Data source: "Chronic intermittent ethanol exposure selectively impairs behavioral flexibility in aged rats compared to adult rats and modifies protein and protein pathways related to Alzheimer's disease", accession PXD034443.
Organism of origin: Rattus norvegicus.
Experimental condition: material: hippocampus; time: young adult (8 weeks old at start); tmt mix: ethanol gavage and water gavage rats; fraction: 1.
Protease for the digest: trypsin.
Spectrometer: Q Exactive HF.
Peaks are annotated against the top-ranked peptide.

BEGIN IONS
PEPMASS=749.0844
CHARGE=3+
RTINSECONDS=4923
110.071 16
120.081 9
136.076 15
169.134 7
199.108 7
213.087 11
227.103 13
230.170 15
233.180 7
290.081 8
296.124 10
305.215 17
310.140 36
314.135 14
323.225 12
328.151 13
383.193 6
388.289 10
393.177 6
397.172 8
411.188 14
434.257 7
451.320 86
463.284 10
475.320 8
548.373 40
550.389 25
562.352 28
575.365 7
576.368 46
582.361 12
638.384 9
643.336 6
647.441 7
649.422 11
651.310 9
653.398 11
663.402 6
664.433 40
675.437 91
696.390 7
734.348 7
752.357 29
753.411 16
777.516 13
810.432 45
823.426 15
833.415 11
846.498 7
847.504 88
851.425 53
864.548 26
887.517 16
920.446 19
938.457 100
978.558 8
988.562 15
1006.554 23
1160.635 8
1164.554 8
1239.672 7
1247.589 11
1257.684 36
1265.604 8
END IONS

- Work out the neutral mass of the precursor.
  A neutral mass of 2244.231 Da follows from (m/z − 1.00728) × 3.

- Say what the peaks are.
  {"y1 +K(tmtpro)": 451.320, "y2 +M": 582.361, "y3 +A": 653.398, "y5 +PP": 847.504, "y8 +PDT": 1160.635, "y9 +P": 1257.684, "b2 +(tmtpro)-SA": 463.284, "b3 +L": 576.368, "b4 +V": 675.437, "b6 +PD": 887.517, "b7 +T": 988.562, "y9-H2O": 1239.672, "a3": 548.373, "a4": 647.441, "int(PDT-H2O)": 296.124, "int(PPD)": 310.140, "int(PDT)": 314.135, "int(PDTP)": 411.188, "cleaved tag": 305.215}

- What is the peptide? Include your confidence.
  (tmtpro)-SALVPDTPPDTPPAMK(tmtpro), probability 99%